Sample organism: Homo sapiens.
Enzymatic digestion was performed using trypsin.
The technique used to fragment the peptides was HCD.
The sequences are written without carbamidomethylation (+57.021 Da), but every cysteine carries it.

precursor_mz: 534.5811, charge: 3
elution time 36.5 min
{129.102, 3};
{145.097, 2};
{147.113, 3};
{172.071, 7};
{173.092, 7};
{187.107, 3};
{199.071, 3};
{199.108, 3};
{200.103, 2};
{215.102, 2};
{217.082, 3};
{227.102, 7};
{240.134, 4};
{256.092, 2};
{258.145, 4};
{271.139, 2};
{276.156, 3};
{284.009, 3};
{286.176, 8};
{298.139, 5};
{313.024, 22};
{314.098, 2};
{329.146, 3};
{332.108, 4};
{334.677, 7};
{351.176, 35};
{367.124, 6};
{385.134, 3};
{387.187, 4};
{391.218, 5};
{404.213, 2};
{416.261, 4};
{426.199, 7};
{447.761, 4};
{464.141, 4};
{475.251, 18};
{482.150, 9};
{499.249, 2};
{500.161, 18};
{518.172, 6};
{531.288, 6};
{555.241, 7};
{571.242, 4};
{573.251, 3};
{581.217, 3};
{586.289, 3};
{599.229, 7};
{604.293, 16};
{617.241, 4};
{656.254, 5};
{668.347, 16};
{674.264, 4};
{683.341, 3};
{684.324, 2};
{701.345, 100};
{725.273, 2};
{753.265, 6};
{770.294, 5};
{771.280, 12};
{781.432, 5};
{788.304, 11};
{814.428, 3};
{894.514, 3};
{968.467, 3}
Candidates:
* EGSEDVGNLPEAQEK: confident, 98%
Modifications: none
Calculated mass: 1600.7217 Da
Precursor mass error: -0.1 ppm
Intensity explained: 71%
Species: Homo sapiens
Precursor neutral mass: 1600.721 Da
Ion assignments:
129.102 → y(1)-H2O
147.113 → y(1)
172.071 → int(GN)
187.107 → int(DV-CO)
199.071 → int(SE-H2O)
199.108 → int(PE-CO)
200.103 → int(AQ)
215.102 → int(DV)
217.082 → int(SE)
227.102 → int(PE)
256.092 → b(3)-H2O
258.145 → y(2)-H2O
271.139 → int(VGN)
276.156 → y(2)
298.139 → int(PEA)
314.098 → int(SED-H2O)
329.146 → int(EAQ)
332.108 → int(SED)
351.176 → y(6)++
385.134 → b(4)-H2O
387.187 → y(3)-NH3
404.213 → y(3)
426.199 → int(PEAQ)
475.251 → y(4)
500.161 → b(5)-H2O
518.172 → b(5)
555.241 → int(PEAQE)
599.229 → b(6)-H2O
604.293 → y(5)
617.241 → b(6)
656.254 → b(7)-H2O
674.264 → b(7)
683.341 → y(6)-H2O
684.324 → y(6)-NH3
701.345 → y(6)
770.294 → b(8)-H2O
771.280 → b(8)-NH3
788.304 → b(8)
814.428 → y(7)
968.467 → y(9)-NH3